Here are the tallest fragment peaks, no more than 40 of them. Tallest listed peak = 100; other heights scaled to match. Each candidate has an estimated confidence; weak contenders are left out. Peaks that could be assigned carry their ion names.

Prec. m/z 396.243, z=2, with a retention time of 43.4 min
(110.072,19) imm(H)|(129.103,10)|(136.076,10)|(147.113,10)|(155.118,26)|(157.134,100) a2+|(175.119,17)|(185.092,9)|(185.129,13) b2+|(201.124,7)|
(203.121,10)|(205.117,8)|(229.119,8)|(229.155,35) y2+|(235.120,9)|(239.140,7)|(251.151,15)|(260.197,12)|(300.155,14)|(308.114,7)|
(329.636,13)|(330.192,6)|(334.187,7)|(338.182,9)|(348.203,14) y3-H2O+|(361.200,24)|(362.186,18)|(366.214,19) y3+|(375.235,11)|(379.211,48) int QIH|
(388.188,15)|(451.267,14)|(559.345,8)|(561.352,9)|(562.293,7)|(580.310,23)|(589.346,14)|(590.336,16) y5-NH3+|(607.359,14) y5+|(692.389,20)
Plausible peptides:
1. AIQIHPL [0.85]
2. anything else [0.15]
Modifications: none | Backbone bonds with an ion: 3 of 6 | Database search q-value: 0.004 | Neutral mass: 790.471 Da | Cleavage: one end was not made by the enzyme

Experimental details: Origin (species): Moorella thermoacetica ATCC 39073. Sample conditions: strain: ATCC 39073. Proteolysis: trypsin. Acquired on Orbitrap Fusion Lumos with HCD.